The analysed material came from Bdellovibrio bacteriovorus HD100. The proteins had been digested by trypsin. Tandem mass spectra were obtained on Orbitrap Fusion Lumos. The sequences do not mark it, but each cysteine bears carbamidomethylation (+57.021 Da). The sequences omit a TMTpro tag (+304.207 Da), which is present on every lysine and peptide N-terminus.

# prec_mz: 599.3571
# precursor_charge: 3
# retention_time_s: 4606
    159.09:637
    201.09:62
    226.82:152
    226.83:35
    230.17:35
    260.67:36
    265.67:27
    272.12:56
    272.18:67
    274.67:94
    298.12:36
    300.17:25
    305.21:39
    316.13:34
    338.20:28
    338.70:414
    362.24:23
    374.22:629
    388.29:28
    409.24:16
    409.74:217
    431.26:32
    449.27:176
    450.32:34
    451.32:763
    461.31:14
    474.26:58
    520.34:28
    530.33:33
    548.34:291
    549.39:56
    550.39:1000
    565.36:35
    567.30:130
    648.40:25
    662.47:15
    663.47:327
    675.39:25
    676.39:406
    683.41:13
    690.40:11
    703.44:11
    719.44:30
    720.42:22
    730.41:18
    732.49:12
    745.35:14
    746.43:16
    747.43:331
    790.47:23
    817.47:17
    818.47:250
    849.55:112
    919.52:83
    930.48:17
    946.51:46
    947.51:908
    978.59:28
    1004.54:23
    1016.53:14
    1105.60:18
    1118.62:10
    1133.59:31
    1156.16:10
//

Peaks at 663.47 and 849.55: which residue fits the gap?
The separation is 186.08, consistent with tryptophan (W) at residue mass 186.08.

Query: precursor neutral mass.
(m/z − 1.00728) × 3 = 1795.049 Da.

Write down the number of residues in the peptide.
The peptide is 11 residues long.

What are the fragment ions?
451.32 -> y1 +K | 550.39 -> y2 +V | 663.47 -> y3 +L | 849.55 -> y4 +W | 978.59 -> y5 +E | 362.24 -> b1 +G | 449.27 -> b2 +S | 548.34 -> b3 +V | 676.39 -> b4 +Q | 747.43 -> b5 +A | 818.47 -> b6 +A | 947.51 -> b7 +E | 1133.59 -> b8 +W | 431.26 -> b2-H2O | 530.33 -> b3-H2O | 730.41 -> b5-NH3 | 930.48 -> b7-NH3 | 520.34 -> a3 | 648.40 -> a4 | 719.44 -> a5 | 790.47 -> a6 | 919.52 -> a7 | 1105.60 -> a8 | 201.09 -> int. AE | 272.12 -> int. AAE | 272.18 -> int. WL-CO | 298.12 -> int. EW-H2O | 300.17 -> int. WL | 316.13 -> int. EW | 159.09 -> immonium W | 305.21 -> tag ion

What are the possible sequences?
GSVQAAEWLVK
Chance of being right: 99%

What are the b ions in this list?
b1, b2, b3, b4, b5, b6, b7 and b8.

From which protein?
4-hydroxy-tetrahydrodipicolinate reductase (dapB, Q6MRM8), residues 201 to 211.

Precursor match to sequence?
With a calculated m/z of 599.3569, the error comes to +0.3 ppm.